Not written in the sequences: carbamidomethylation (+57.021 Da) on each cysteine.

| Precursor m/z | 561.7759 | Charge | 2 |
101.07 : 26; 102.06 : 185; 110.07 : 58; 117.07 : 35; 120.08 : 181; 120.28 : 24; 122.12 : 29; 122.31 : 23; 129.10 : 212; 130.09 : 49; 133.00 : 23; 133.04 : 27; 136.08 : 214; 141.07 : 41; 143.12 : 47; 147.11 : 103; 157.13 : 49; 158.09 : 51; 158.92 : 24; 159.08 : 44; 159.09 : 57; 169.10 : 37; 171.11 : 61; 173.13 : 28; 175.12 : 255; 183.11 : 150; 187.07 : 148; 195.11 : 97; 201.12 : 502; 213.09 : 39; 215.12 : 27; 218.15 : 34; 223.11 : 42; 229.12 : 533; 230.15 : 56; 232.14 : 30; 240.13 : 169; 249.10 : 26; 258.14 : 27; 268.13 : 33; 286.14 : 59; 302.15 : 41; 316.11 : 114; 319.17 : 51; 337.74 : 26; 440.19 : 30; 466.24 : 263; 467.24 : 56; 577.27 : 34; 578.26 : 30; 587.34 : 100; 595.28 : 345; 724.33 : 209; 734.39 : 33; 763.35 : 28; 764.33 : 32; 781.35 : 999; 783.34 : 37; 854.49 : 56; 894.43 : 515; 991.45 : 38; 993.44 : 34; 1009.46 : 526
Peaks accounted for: Imm-E 102.06, Imm-F 120.08, LG-CO internal 143.12, y1-NH3 158.09, GE-CO internal 159.08, LG internal 171.11, y1 175.12, GE internal 187.07, a2 201.12, y2-NH3 215.12, b2 229.12, y2 232.14, DLG internal 286.14, y3-NH3 302.15, GEE internal 316.11, y3 319.17, y4 466.24, y5-H2O 577.27, y5 595.28, y6 724.33, y7 781.35, y8 894.43, y9-H2O 991.45, y9 1009.46
Possible identities:
  IDLGEEFSGR (confidence 99%)
Calculated monoisotopic mass: 1121.5353 Da
Precursor mass error: +1.7 ppm
Bonds covered: 9 of 9
Neutral mass: 1121.537 Da
Residues the ladder does not order: none

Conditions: Sample origin: Homo sapiens. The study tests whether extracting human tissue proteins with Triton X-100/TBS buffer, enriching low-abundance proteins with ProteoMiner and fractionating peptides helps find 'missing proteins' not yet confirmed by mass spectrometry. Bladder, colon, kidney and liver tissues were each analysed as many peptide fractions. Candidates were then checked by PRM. Experimental condition: material: liver tissue; method: LC-MS/MS, Q Exactive HF. Fragmentation | HCD.